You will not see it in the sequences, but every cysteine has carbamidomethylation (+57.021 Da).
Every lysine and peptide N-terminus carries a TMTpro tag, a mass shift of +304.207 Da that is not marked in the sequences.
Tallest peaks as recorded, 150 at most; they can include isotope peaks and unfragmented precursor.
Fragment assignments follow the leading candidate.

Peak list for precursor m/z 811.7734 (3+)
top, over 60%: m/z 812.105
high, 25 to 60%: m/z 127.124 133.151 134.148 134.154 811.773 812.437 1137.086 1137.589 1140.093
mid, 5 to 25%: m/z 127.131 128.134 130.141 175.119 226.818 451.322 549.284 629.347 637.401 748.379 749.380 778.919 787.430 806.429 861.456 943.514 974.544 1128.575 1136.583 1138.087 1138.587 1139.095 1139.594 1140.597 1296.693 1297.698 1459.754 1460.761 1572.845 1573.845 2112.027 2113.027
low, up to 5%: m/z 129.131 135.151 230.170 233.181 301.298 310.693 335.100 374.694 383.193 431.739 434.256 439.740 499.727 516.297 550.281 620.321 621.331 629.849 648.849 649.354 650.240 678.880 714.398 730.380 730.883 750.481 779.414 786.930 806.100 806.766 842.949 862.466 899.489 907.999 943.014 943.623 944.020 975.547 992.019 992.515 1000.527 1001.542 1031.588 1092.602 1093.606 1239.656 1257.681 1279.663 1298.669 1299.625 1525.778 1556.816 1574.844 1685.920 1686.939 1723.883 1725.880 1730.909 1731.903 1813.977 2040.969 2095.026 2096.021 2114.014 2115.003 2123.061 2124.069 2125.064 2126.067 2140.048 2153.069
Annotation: 175.12 -> y1 +R; 1092.60 -> y6; 1239.66 -> y7 +F; 1296.69 -> y8 +G; 648.85 -> y8^2+; 1459.75 -> y9 +Y; 730.38 -> y9^2+; 1572.85 -> y10 +L; 786.93 -> y10^2+; 1685.92 -> y11 +L; 1813.98 -> y12 +Q; 943.01 -> y13^2+ +A; 1000.53 -> y14^2+ +D; 434.26 -> b1 +E; 549.28 -> b2 +D; 620.32 -> b3 +A; 748.38 -> b4 +Q; 861.46 -> b5 +L; 974.54 -> b6 +L; 1001.54 -> b12^2+; 1279.66 -> y8-NH3; 992.02 -> y14-NH3^2+; 806.10 -> p-NH3^3+; 811.77 -> p^3+; 127.12 -> tag reporter; 127.13 -> tag reporter; 128.13 -> tag reporter; 129.13 -> tag reporter; 130.14 -> tag reporter; 133.15 -> tag reporter; 134.15 -> tag reporter; 134.15 -> tag reporter; 135.15 -> tag reporter; 649.35 -> y8^2+ M+1; 730.88 -> y9^2+ M+1; 749.38 -> b4 M+1; 787.43 -> y10^2+ M+1; 806.43 -> p-NH3^3+ M+1; 806.77 -> p-NH3^3+ M+2; 862.47 -> b5 M+1; 943.51 -> y13^2+ M+1; 944.02 -> y13^2+ M+2; 975.55 -> b6 M+1; 992.52 -> y14-NH3^2+ M+1; 1093.61 -> y6 M+1; 1297.70 -> y8 M+1; 1460.76 -> y9 M+1; 1573.85 -> y10 M+1; 1574.84 -> y10 M+2
Best match: EDAQLLYGFNNKQER (prob. 99%)
Formula: C95[13C]14H171N25[15N]4O33; Precursor error: +1.6 ppm; Intensity explained: 47%; Bonds covered: 11 of 14; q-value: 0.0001; Precursor neutral mass: 2432.298 Da; Order taken from the database: N10-K12, Q13-E14

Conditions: Digestion was done with trypsin. The experiment used Orbitrap Fusion Lumos as its mass spectrometer.